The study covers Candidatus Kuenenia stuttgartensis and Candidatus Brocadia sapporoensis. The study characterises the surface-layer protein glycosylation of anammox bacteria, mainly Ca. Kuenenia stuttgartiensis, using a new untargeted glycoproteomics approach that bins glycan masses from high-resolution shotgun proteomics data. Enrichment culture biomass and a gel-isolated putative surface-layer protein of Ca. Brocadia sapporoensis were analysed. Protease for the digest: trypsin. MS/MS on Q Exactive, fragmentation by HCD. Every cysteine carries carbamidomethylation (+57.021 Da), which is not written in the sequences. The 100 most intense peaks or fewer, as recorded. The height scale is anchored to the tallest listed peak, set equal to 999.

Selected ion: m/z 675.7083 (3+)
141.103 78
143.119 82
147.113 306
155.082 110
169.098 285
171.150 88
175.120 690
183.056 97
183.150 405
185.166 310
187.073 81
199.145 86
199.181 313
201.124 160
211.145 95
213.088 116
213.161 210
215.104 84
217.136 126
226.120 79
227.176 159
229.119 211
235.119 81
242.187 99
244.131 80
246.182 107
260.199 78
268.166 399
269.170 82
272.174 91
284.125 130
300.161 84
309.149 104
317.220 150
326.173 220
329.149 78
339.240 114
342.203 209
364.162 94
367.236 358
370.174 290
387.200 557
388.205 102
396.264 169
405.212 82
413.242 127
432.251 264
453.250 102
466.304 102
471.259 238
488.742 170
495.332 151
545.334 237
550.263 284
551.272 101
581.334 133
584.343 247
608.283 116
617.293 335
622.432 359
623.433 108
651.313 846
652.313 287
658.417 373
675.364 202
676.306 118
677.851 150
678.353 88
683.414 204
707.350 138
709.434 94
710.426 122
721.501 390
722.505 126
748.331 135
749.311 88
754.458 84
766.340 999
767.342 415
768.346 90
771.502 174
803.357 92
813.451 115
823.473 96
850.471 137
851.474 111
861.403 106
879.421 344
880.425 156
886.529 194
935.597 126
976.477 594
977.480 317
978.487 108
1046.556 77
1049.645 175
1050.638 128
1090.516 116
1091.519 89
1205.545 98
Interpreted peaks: 175.120 -> y1+ +R | 387.200 -> y3+ +PD | 550.263 -> y4+ +Y | 651.313 -> y5+ +T | 766.340 -> y6+ +D | 879.421 -> y7+ +L | 976.477 -> y8+ +P | 488.742 -> y8++ | 1090.516 -> y9+ +N | 1205.545 -> y10+ +D | 227.176 -> b2+ +LL | 622.432 -> b6+ | 721.501 -> b7+ +V | 935.597 -> b9+ +VD | 1049.645 -> b10+ +N | 370.174 -> y3-NH3+ | 748.331 -> y6-H2O+ | 749.311 -> y6-NH3+ | 199.181 -> a2+ | 268.166 -> internal PAV | 326.173 -> internal PLD | 329.149 -> internal VDN | 339.240 -> internal LKP | 367.236 -> internal PAVV | 396.264 -> internal KPAV | 413.242 -> internal VVVD | 466.304 -> internal PAVVV | 581.334 -> internal PAVVVD | 269.170 -> internal PAV isotope | 388.205 -> y3+ isotope | 623.433 -> b6+ isotope | 652.313 -> y5+ isotope | 722.505 -> b7+ isotope | 767.342 -> y6+ isotope | 768.346 -> y6+ 2nd isotope | 880.425 -> y7+ isotope | 977.480 -> y8+ isotope | 978.487 -> y8+ 2nd isotope | 1091.519 -> y9+ isotope
Sequence: LLKPAVVVDNPLDTYPDR (confidence 0.99)
PTMs: none
Elemental formula: C92H149N23O28
Calculated mass: 2024.0942 Da
Bonds covered: 12 of 17
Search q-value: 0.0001
Protein match: Nitrite oxidoreductase subunit A (narG, Q1PZD8)
Location: 30-47
Taxon: Kuenenia stuttgartiensis
Observed mass: 2024.103 Da
Probable co-eluting peptide: GADKVIVAGGNCDILIDAVK, charge 3, m/z 676.70; its peaks: 147.113 -> y1+ | 246.182 -> y2+ | 317.220 -> y3+ | 432.251 -> y4+ | 471.259 -> b5+ | 545.334 -> y5+ | 584.343 -> b6+ | 658.417 -> y6+ | 683.414 -> b7+ | 771.502 -> y7+ | 886.529 -> y8+ | 1046.556 -> y9+